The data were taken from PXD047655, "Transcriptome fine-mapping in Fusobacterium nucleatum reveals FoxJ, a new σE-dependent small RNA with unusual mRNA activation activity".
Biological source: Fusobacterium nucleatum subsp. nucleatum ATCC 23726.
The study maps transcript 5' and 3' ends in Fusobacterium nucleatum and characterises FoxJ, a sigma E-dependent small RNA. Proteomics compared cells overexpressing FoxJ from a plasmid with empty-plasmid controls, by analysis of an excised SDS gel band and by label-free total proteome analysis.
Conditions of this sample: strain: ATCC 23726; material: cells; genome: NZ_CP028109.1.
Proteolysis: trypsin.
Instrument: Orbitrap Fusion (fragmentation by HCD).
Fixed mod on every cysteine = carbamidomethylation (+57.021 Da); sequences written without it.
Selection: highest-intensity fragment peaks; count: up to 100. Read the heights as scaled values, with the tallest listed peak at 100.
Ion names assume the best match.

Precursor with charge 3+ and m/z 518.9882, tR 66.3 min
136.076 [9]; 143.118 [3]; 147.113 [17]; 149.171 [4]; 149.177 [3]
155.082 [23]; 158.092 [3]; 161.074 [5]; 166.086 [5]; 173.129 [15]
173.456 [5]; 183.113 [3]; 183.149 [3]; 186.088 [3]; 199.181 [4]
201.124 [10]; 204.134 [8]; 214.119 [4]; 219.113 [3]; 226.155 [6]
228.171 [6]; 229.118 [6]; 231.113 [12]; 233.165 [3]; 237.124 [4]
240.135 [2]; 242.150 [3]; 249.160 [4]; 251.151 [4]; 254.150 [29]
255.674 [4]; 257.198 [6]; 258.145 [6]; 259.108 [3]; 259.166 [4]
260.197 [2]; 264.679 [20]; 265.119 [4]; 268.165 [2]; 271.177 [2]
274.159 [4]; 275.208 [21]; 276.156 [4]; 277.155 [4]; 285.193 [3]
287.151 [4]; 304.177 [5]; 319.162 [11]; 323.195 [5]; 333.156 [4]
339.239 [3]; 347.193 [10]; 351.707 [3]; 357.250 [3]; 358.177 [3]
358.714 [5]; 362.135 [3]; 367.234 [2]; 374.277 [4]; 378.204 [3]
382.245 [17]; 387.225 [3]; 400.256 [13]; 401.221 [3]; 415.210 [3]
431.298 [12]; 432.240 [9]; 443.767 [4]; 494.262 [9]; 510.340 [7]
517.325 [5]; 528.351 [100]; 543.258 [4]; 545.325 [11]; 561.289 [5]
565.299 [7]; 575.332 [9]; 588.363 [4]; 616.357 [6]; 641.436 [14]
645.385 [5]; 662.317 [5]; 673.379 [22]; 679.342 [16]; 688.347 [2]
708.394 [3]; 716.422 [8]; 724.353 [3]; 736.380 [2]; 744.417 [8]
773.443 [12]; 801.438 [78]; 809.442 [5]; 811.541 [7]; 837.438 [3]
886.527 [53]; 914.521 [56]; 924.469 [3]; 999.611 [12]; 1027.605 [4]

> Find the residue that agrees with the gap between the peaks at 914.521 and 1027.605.
The distance between the peaks is 113.084, which fits the residue mass of leucine or isoleucine (L/I), 113.084.

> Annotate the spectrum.
y(5) (528.351) | b(8) (801.438) | b(9) (914.521) | a(9) (886.527) | internal PGV (254.150) | internal PG (155.082) | b(6) (673.379) | y(2) (275.208) | y(5)++ (264.679) | y(1) (147.113) | internal PGVK (382.245) | y(6) (641.436) | y(4) (431.298) | a(8) (773.443) | a(10) (999.611) | b(4) (545.325) | b(3) (432.240) | a(7) (716.422) | b(7) (744.417) | y(8) (811.541) | b(5) (616.357) | y(2)-H2O (257.198) | internal VK (228.171) | b(2) (304.177) | a(4) (517.325) | a(6) (645.385) | b(2)-NH3 (287.151) | y(3) (374.277) | b(10) (1027.605) | a(5) (588.363) | internal GAG (186.088) | y(3)-NH3 (357.250) | b(8)++ (401.221) | internal QL (242.150) | internal GVK (285.193) | b(3)-NH3 (415.210) | internal IPG (268.165) | internal IPGV (367.234)

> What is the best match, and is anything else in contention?
FRQLAGAGLIPGVKK
P(correct): 0.99

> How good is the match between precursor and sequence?
Compared with the calculated m/z (518.9875), the error amounts to +1.4 ppm.